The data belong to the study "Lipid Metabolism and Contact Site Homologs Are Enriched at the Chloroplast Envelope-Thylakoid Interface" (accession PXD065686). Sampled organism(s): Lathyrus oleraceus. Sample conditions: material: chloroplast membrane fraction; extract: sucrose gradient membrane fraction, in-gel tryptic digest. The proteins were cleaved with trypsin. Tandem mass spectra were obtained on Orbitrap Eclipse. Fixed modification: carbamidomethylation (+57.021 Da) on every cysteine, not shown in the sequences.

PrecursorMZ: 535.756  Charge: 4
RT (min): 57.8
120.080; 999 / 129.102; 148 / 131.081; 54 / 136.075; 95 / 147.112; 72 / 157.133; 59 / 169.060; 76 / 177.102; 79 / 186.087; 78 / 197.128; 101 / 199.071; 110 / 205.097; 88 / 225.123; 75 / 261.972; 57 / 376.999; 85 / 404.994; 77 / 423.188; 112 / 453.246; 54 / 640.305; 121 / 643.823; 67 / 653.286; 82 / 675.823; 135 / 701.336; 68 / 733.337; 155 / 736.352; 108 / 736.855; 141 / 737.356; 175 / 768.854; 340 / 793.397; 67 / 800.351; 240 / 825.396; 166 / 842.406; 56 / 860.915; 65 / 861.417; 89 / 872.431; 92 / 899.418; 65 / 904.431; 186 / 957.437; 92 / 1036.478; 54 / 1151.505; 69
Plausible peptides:
  FGQSALADAKDHVFEM(+15.99)TEK: 99%
Molecular formula: C93H142N24O32S; Calculated mass: 2138.9943 Da; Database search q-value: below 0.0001; Source protein: Protein NLRC3 (KIW84_023345, A0A9D4YDX6); Organism: Pisum sativum; Order not shown by the fragments: F1-G2, E15-E18
Assignments: 120.08 imm(F); 129.10 y1-H2O; 147.11 y1; 177.10 a2; 186.09 internal-GQ; 205.10 b2; 640.31 y10++; 643.82 y11-CH4SO++; 653.29 y5; 675.82 y11++; 701.34 y12-CH4SO++; 733.34 y12++; 736.35 y6-CH4SO; 736.86 y13-CH4SO++; 737.36 y13-CH4SO++ isotope; 768.85 y13++; 793.40 y14-CH4SO++; 800.35 y6; 825.40 y14++; 860.92 y15++; 861.42 b9; 872.43 y16-CH4SO++; 899.42 y7; 904.43 y16++; 1036.48 y8; 1151.51 y9